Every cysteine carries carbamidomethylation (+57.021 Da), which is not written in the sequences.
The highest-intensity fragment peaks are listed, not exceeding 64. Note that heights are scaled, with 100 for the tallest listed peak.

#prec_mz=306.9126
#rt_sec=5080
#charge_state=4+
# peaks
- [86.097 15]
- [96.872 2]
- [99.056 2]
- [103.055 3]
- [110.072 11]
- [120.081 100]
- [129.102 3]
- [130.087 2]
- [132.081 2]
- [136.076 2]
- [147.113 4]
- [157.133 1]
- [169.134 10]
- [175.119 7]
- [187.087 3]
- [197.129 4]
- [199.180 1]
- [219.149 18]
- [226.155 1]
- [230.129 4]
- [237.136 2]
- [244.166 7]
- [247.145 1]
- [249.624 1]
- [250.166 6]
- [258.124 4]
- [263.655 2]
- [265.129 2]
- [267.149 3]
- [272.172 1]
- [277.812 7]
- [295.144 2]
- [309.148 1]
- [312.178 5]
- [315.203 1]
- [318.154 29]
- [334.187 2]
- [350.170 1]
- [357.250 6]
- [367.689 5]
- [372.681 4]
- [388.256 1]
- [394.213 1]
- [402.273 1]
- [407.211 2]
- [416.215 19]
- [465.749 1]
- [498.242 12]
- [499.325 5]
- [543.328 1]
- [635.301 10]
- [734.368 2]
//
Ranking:
1. FFVPVHGEHR	firm
Elemental formula: C58H81N17O13
Mass error: +1.1 ppm
Bonds covered: 7 of 9
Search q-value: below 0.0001
Measured neutral mass: 1223.621 Da
Order not fixed by the main ion series: G7-E8
Assignments:
y1: 175.119
y2: 312.178
y4: 498.242
y4^2: 249.624
y5: 635.301
y5^2: 318.154
y6: 734.368
y6^2: 367.689
y7^2: 416.215
y7^3: 277.812
y8^2: 465.749
b2: 295.144
b3: 394.213
y5-H2O^2: 309.148
y7-H2O^2: 407.211
a2: 267.149
internal VP-CO: 169.134
internal VP: 197.129
internal FV-CO: 219.149
internal VH: 237.136
internal FV: 247.145
internal PVH: 334.187
Imm-H: 110.072
Imm-F: 120.081

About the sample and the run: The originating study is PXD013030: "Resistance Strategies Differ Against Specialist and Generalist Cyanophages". Sample details: organism: Synechococcus; treatment: cyanophage infection. Enzyme: trypsin. These are HCD spectra acquired on Q Exactive.